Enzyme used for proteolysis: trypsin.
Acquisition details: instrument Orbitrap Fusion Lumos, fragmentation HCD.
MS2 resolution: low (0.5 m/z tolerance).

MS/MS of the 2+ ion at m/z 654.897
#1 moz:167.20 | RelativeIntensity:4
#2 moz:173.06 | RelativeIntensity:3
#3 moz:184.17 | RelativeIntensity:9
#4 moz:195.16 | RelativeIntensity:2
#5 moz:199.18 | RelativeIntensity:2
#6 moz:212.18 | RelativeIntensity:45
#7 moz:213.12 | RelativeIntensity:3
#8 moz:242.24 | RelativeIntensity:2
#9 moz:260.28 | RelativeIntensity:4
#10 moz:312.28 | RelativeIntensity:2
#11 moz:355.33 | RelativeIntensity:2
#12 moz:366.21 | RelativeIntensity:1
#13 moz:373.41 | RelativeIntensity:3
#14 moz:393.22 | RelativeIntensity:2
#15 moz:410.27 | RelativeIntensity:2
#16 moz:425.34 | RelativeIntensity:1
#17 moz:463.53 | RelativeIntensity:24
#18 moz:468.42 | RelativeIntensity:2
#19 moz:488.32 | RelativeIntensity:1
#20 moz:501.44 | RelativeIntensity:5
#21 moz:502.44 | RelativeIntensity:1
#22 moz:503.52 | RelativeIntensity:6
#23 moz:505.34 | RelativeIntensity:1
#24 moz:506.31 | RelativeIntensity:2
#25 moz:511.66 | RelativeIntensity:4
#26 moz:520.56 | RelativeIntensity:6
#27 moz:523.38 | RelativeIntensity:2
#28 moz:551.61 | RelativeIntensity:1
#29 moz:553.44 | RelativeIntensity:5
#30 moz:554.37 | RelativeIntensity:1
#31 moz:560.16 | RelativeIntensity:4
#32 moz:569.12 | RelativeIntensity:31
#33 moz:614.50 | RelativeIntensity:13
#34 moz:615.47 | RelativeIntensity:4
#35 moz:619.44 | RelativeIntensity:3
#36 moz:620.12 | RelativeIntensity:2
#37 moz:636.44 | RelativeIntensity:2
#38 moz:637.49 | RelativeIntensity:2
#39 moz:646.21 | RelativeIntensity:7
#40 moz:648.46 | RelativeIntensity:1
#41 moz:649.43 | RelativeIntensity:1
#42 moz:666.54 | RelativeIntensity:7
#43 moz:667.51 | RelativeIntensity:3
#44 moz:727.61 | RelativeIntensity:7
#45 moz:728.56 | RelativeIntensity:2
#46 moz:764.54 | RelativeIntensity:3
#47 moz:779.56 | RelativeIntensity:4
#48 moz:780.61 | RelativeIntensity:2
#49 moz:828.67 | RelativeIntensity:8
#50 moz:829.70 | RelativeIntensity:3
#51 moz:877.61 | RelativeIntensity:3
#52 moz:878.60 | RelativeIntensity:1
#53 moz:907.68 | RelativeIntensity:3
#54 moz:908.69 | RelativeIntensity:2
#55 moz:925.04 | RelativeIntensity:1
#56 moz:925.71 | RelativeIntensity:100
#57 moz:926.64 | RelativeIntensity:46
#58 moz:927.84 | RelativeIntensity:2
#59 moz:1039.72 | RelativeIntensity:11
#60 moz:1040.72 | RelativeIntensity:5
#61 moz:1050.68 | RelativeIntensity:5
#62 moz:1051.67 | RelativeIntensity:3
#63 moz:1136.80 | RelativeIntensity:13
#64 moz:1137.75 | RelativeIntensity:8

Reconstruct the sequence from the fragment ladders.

The precursor m/z of 654.897 at charge 2+ translates to a neutral mass of 1307.779 Da.

The y ladder begins at 19.018 (water plus a proton) and is read from the C-terminus:
y2 260.28: +241.26 = possibly K/Q + L/I (order not shown)
y3 373.41: +113.13 = L/I
y4 501.44: +128.03 = K/Q
y5 614.50: +113.06 = L/I
y6 727.61: +113.11 = L/I
y7 828.67: +101.06 = T
y8 925.71: +97.04 = P
y9 1039.72: +114.01 = N
y10 1136.80: +97.08 = P
Intact peptide (MH+) less the final y ion: 171.99 = possibly A + T, or D + G (order not shown)

Putting the steps together: [gap 171.99]PNPTLL(K/Q)L[gap 241.26]. This is not a full sequence. L stands for leucine or isoleucine, which have the same mass.

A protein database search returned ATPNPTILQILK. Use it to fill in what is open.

- AT: calculated 172.085, observed 171.99
- LK: calculated 241.179, observed 241.26
Its calculated mass is 1307.781 Da, and the precursor gives 1307.779.

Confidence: 99%
Assigned peaks:
260.28  y2
373.41  y3
501.44  y4
614.50  y5
727.61  y6
828.67  y7
925.71  y8
463.53  y8^2
1039.72  y9
520.56  y9^2
1136.80  y10
569.12  y10^2
619.44  y11^2
173.06  b2
907.68  y8-18
502.44  y4 M+1
615.47  y5 M+1
728.56  y6 M+1
829.70  y7 M+1
926.64  y8 M+1
1040.72  y9 M+1
1137.75  y10 M+1